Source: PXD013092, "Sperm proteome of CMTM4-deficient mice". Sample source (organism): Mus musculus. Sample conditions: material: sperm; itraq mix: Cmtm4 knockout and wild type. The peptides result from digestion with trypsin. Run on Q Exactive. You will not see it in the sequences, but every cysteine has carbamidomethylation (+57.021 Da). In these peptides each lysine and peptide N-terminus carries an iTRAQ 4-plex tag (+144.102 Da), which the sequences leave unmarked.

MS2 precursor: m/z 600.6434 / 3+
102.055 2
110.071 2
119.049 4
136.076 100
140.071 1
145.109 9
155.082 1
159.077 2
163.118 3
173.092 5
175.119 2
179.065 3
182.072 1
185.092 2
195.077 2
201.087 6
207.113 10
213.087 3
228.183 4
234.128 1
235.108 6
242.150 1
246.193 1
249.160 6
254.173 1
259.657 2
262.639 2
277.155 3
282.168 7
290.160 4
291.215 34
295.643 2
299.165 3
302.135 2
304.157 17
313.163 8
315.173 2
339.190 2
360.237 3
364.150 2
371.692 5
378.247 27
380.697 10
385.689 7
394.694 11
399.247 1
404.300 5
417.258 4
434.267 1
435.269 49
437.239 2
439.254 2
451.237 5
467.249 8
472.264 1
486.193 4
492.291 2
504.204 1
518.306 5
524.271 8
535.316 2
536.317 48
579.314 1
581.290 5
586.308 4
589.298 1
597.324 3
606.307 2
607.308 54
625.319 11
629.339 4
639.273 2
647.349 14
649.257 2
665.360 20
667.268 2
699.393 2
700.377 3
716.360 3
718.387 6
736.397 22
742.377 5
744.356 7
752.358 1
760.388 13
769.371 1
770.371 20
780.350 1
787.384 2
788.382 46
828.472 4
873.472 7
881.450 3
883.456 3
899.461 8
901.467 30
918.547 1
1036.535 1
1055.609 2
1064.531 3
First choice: HGQGTYLYAETGSK (confidence 99%)
Modifications: only the fixed ones
Elemental formula: C74[13C]6H122N20[15N]2O25
Error: -0.5 ppm
Explained intensity: 84%
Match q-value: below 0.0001
Taxon: Mus musculus
Measured neutral mass: 1798.908 Da
Residues the ladder does not order: none
Fragment annotation: imm. Y at 136.076, b5-H2O+ at 607.308, y3+ at 435.269, y4+ at 536.317, b6+ at 788.382, y1+ at 291.215, b7+ at 901.467, y2+ at 378.247, y6+ at 736.397, b6-H2O+ at 770.371, y5+ at 665.360, b5-H2O++ at 304.157, y5-H2O+ at 647.349, a6+ at 760.388, b5+ at 625.319, b6++ at 394.694, YA-CO internal at 207.113, whole tag at 145.109, b3+ at 467.249, y7+ at 899.461, b4+ at 524.271, b5++ at 313.163, b1+ at 282.168, b6-H2O++ at 385.689, a7+ at 873.472, YA internal at 235.108, YL-CO internal at 249.160, AE internal at 201.087, y6-H2O+ at 718.387, b7++ at 451.237, y4-H2O+ at 518.306, AE-CO internal at 173.092, y3-H2O+ at 417.258, YL internal at 277.155, b8+ at 1064.531, y2-H2O+ at 360.237, y7-H2O+ at 881.450, a5+ at 597.324, b7-H2O+ at 883.456, imm. E at 102.055, y4-H2O++ at 259.657, b2+ at 339.190, a3+ at 439.254, imm. H at 110.071, AET internal at 302.135, GT internal at 159.077, b4++ at 262.639, YAE internal at 364.150, b3++ at 234.128, a8+ at 1036.535, a1+ at 254.173